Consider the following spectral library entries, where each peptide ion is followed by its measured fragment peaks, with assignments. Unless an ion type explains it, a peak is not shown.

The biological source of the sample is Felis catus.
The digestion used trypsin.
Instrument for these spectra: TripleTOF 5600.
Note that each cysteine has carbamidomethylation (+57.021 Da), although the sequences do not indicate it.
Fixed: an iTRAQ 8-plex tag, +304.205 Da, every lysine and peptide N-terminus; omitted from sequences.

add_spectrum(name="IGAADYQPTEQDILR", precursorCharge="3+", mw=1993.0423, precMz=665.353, mz_array=[129.065,136.074,175.117,244.091,271.180,288.203,292.130,315.129,355.123,373.135,390.296,401.289,418.293,475.310,516.320,518.360,546.350,571.238,617.381,644.374,732.418,755.417,773.418,874.449,895.483,953.509,971.522,1023.561,1082.547], intensity_array=[0.03,0.58,0.19,0.05,0.04,0.10,0.04,0.04,0.05,0.04,0.05,0.23,0.39,0.28,0.03,0.06,0.23,0.10,0.18,0.10,0.78,0.04,0.12,0.13,0.04,0.07,1.00,0.04,0.08], ann=["int(GA)","imm(Y)","y1","int(QD)","y2-NH3","y2","int(YQ)","int(GAAD)","int(EQD-H2O)","int(EQD)","a1","y3","b1","b2","y4","a3","b3","int(PTEQD)","b4","y5","b5","y6-H2O","y6","y7","b6","y8-H2O","y8","b7","y9-NH3"])
Posterior probability: 0.99

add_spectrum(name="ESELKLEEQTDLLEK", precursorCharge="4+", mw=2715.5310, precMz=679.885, mz_array=[434.262,451.312,461.290,521.293,562.347,580.369,598.358,650.340,693.442,719.413,956.007,1012.554,1133.628,1308.798,1566.871], intensity_array=[0.37,1.00,0.17,0.18,0.37,0.84,0.51,0.45,0.29,0.35,0.58,0.17,0.27,0.56,0.48], ann=["b1","y1","y5++","b2","y2-H2O","y2","b5++","b3","y3","b7++","b11++","b12++","b14++","b6","b8"])
Posterior probability: 0.99

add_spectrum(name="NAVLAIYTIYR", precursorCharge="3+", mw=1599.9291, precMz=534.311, mz_array=[136.076,157.135,158.093,175.120,185.130,305.213,321.155,338.185,360.195,378.203,419.253,451.258,462.290,490.289,552.317,561.356,589.371,702.444,715.382,773.481,828.461,899.506,1012.588], intensity_array=[0.33,0.09,0.09,0.33,0.11,0.15,0.23,0.09,0.09,0.08,0.80,0.08,0.26,1.00,0.25,0.17,0.13,0.22,0.23,0.10,0.18,0.21,0.12], ann=["imm(Y)","int(LA-CO)","y1-NH3","y1","int(LA)","cleaved tag","y2-NH3","y2","int(IYT-H2O)","int(IYT)","b1","y3","a2","b2","y4","a3","b3","b4","y5","b5","y6","y7","y8"])
Posterior probability: 0.99